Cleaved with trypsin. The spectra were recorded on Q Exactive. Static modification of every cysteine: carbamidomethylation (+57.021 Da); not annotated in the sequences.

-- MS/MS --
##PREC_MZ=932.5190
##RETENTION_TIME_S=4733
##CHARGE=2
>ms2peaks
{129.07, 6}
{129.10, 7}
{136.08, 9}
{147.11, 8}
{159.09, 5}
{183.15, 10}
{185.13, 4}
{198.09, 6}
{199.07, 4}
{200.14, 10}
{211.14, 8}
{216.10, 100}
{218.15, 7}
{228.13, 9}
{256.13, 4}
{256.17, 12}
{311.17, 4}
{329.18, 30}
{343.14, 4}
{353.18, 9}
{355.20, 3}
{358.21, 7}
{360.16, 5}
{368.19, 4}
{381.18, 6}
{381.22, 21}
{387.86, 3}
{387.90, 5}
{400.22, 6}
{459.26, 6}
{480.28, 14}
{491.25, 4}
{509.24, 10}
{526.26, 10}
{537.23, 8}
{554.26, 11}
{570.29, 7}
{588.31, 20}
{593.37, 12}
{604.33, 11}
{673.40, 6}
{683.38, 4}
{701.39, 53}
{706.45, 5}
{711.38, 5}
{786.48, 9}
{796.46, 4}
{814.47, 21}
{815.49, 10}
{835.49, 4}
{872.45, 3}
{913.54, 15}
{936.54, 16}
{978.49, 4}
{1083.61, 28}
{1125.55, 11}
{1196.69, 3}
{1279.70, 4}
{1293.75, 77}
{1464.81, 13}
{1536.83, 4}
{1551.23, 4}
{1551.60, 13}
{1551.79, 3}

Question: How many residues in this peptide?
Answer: 17 residues long.

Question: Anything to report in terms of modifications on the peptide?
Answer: The answer is no.

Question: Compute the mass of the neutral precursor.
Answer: By the relation M = (m/z − 1.00728) × 2, M is 1863.023 Da.

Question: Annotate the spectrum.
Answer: b2 at 216.10 | y11 at 1293.75 | int PIFTEL at 701.39 | b3 at 329.18 | y9 at 1083.61 | y3 at 381.22 | int PIFTE at 588.31 | y8 at 936.54 | y4 at 480.28 | y13 at 1464.81 | y5 at 593.37 | b6-17 at 554.26 | int PI-28 at 183.15 | y2-18 at 200.14 | imm. Y at 136.08 | int NI at 228.13 | y1 at 147.11 | int PI at 211.14 | y2 at 218.15 | y1-18 at 129.10 | int PIF at 358.21 | int AG at 129.07 | int PIFT at 459.26 | b4 at 400.22 | b2-18 at 198.09 | y6 at 706.45 | y7 at 835.49 | b2-17 at 199.07 | int IA at 185.13 | int IFTE at 491.25 | b3-18 at 311.17 | y10 at 1196.69

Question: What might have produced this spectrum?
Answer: TNIAGNPIFTELLVYAK
Certainty: secure, 99%

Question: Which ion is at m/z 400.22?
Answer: Peak m/z 400.22 -> b4: the first 4 residues (TNIA), charge 1+.

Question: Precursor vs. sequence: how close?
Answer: Theoretical m/z 932.5144; mass error +5.0 ppm.

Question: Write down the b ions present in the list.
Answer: b2, b3 and b4.